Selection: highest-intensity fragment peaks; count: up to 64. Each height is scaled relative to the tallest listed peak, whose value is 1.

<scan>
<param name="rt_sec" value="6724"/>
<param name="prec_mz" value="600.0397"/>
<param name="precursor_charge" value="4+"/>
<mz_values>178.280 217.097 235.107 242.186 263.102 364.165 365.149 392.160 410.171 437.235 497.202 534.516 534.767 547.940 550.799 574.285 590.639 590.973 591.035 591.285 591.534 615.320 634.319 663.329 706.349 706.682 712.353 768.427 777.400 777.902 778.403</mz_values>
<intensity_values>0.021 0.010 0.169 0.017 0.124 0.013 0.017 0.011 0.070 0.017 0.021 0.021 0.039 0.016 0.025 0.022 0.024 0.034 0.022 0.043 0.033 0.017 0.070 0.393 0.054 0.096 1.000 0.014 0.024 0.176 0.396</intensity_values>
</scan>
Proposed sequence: DFFSMKPEWENLNQSNVRR, probability 90%
Intensity explained: 68%; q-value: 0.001; Protein match: Solute carrier family 12 member 5 (Slc12a5, Q91V14); Taxon: Mus musculus; Precursor neutral mass: 2396.130 Da
Fragment assignments: y17 3+ = 712.353 | y16 3+ = 663.329 | a2 = 235.107 | b2 = 263.102 | y15 3+ = 634.319 | b3 = 410.171 | y17 4+ isotope = 534.767 | y14 3+ isotope = 590.973 | y9 2+ = 550.799 | y14 3+ = 590.639 | b4 = 497.202 | y17 4+ = 534.516 | y7 2+ = 437.235 | y10 2+ = 615.320 | y13 3+ = 547.940 | b3-H2O = 392.160

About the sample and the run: Source organism: Mus musculus. The protease here was trypsin. The mass spectrometer used was LTQ Orbitrap, with CID as the fragmentation method.